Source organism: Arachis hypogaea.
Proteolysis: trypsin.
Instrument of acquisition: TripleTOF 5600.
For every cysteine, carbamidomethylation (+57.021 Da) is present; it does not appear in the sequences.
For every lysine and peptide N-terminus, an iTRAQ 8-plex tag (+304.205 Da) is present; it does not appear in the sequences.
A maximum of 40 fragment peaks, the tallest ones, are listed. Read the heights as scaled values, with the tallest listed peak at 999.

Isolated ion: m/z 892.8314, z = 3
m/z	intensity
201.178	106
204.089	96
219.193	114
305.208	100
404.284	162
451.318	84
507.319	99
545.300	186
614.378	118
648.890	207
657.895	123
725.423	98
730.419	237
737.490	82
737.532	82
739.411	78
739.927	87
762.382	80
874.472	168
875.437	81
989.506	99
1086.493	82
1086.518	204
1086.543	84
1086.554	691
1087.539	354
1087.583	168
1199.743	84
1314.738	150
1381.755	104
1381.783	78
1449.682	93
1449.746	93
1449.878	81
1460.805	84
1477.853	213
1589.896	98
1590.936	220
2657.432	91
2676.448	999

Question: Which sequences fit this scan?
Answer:
1. KFETLSYLPDLTDEQLR (confident, 99%)

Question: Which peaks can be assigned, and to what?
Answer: b3^2+ 507.32, y4 545.30, b5^2+ 614.38, b6-H2O^2+ 648.89, b6^2+ 657.90, b7-H2O^2+ 730.42, y7 874.47, y8 989.51, y9 1086.54, y12 1449.75, b7-NH3 1460.81, b7 1477.85, b8 1590.94

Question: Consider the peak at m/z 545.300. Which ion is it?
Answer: Identity of m/z 545.300: y4 - the last 4 residues (EQLR), charge 1+.

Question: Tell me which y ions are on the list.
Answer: y4, y7, y8, y9 and y12.

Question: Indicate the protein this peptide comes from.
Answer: Ribulose bisphosphate carboxylase small subunit (rbcS, A0A075M506), residues 62 to 78.